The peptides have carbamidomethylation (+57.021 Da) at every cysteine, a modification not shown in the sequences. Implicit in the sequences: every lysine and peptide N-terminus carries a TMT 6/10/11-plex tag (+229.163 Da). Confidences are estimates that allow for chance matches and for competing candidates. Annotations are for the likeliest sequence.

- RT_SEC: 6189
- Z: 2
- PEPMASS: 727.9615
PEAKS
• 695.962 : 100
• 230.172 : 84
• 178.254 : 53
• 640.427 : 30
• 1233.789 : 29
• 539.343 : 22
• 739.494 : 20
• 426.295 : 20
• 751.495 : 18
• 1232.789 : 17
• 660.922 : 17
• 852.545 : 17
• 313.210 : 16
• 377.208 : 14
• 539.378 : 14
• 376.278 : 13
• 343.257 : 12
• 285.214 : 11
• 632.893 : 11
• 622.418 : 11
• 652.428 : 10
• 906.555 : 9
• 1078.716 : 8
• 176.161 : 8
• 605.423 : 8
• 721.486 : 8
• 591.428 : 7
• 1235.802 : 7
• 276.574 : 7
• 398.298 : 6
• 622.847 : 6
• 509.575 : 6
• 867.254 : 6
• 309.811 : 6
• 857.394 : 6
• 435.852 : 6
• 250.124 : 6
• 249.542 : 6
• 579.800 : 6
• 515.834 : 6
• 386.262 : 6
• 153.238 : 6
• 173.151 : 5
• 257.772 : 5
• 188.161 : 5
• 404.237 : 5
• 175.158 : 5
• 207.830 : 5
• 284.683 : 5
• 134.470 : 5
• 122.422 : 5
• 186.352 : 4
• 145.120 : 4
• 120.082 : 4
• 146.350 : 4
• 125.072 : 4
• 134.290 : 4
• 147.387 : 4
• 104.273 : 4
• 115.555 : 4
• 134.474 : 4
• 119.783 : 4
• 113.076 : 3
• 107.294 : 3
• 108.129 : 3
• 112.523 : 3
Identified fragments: 539.343 is y(2) +KY | 652.428 is y(3) +I | 751.495 is y(4) +V | 852.545 is y(5) +T | 1078.716 is y(7) +LL | 377.208 is b(1) +M[+15.9949] | 426.295 is b(2)-CH4SO | 539.378 is b(3)-CH4SO | 640.427 is b(4)-CH4SO | 739.494 is b(5)-CH4SO | 695.962 is precursor-CH4SO++ | 230.172 is intact tag
Sequence: M[+15.9949]LLTVIKY
How sure: 0.90
Could also be: -
PTMs: oxidation on M1; Molecular formula: C63[13C]8H121N11[15N]2O16S; Calculated monoisotopic mass: 1453.8984 Da; Error: +6.9 ppm; Intensity explained: 46%; Cleavages seen: 5 of 7; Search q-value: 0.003; Order not shown by the fragments: K7-Y8

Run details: The sample derives from Desulfitobacterium hafniense DCB-2. Experimental condition: strain: DCB-2; material: cells; extract: OFF-Gel peptide fraction; fraction: 12. Proteolysis was carried out with trypsin. Instrument used: Orbitrap Fusion Lumos. Fragmentation used: HCD.